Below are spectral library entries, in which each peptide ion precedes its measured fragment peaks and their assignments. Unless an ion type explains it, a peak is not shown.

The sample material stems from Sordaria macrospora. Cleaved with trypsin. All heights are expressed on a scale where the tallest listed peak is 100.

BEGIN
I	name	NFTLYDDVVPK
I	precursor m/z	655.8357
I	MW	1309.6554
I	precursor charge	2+
- [101.107,2] (immonium K)
- [120.081,41] (immonium F)
- [129.103,10] (y1-H2O)
- [130.086,2] (y1-NH3)
- [136.076,6] (immonium Y)
- [147.113,10] (y1)
- [169.133,2] (internal VP-CO)
- [187.144,10] (internal TL-CO)
- [197.129,4] (internal VP)
- [215.139,6] (internal TL)
- [221.129,2] (internal FT-CO)
- [226.155,15] (y2-H2O)
- [234.123,100] (a2)
- [244.165,91] (y2)
- [245.092,13] (b2-NH3)
- [249.123,5] (internal FT)
- [249.159,2] (internal LY-CO)
- [262.119,40] (b2)
- [277.156,2] (internal LY)
- [314.171,2] (internal DVV)
- [330.129,7] (internal DDV)
- [343.234,15] (y3)
- [345.155,39] (b3-H2O)
- [346.140,5] (b3-NH3)
- [363.166,13] (b3)
- [394.124,11] (internal YDD)
- [429.198,6] (internal DDVV)
- [442.302,7] (y4)
- [458.241,7] (b4-H2O)
- [507.207,6] (internal LYDD)
- [557.332,8] (y5)
- [672.357,12] (y6)
- [835.419,45] (y7)
- [948.505,28] (y8)
- [1031.542,2] (y9-H2O)
- [1049.550,43] (y9)
END
Conf.: confident

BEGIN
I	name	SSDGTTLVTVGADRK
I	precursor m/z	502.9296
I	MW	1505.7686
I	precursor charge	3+
- [129.066,19] (internal GA)
- [129.102,8] (y1-H2O)
- [147.076,40] (a2)
- [147.112,4] (y1)
- [157.060,11] (b2-H2O)
- [173.128,7] (internal VT-CO)
- [175.071,24] (b2)
- [187.144,5] (internal TL-CO)
- [201.123,4] (internal VT)
- [203.067,4] (internal SD)
- [215.139,6] (internal TL)
- [256.092,4] (internal DGT-H2O)
- [272.087,6] (b3-H2O)
- [274.104,3] (internal DGT)
- [303.213,13] (y2)
- [314.208,3] (internal TLV)
- [323.187,4] (y6^2)
- [373.711,4] (y7^2)
- [423.247,4] (y8^2)
- [489.277,8] (y4)
- [529.270,4] (y5-NH3)
- [530.312,6] (y10^2)
- [546.299,72] (y5)
- [580.833,3] (y11^2)
- [609.347,10] (y12^2)
- [644.286,4] (b7-H2O)
- [645.366,36] (y6)
- [657.853,4] (y13-H2O^2)
- [666.860,10] (y13^2)
- [710.374,4] (y14^2)
- [728.397,4] (y7-H2O)
- [729.391,5] (y7-NH3)
- [746.415,100] (y7)
- [827.474,4] (y8-H2O)
- [845.483,63] (y8)
- [958.566,26] (y9)
- [1059.617,11] (y10)
END
Conf.: confident

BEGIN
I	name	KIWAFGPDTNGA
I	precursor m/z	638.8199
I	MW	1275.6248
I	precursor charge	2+
- [90.055,21] (y1)
- [101.108,9] (a1)
- [120.081,32] (immonium F)
- [127.087,12] (internal GP-CO)
- [147.076,62] (y2)
- [155.081,16] (internal GP)
- [159.092,28] (immonium W)
- [198.087,12] (internal TN-H2O)
- [213.087,22] (internal PD)
- [214.191,12] (a2)
- [216.097,13] (internal TN)
- [224.176,17] (b2-H2O)
- [242.187,29] (b2)
- [243.109,9] (y3-H2O)
- [244.094,25] (y3-NH3)
- [258.124,27] (internal WA)
- [261.120,13] (y3)
- [270.108,51] (internal GPD)
- [296.124,19] (internal PDT-H2O)
- [314.134,15] (internal PDT)
- [345.142,19] (y4-NH3)
- [371.157,23] (internal GPDT)
- [371.206,13] (internal IWA)
- [400.271,13] (a3)
- [405.192,40] (internal WAF)
- [417.176,25] (internal FGPD)
- [428.266,47] (b3)
- [462.213,10] (internal WAFG)
- [471.307,14] (a4)
- [485.199,28] (internal PDTNG)
- [499.303,63] (b4)
- [557.216,67] (y6-NH3)
- [574.244,20] (y6)
- [613.257,10] (y7-H2O)
- [614.241,89] (y7-NH3)
- [618.378,46] (a5)
- [631.264,53] (y7)
- [646.373,100] (b5)
- [703.399,37] (b6)
- [760.324,11] (y8-H2O)
- [761.309,25] (y8-NH3)
- [778.327,9] (y8)
- [915.474,54] (b8)
- [998.511,18] (b9-H2O)
- [1016.519,26] (b9)
- [1130.558,10] (b10)
END
Conf.: confident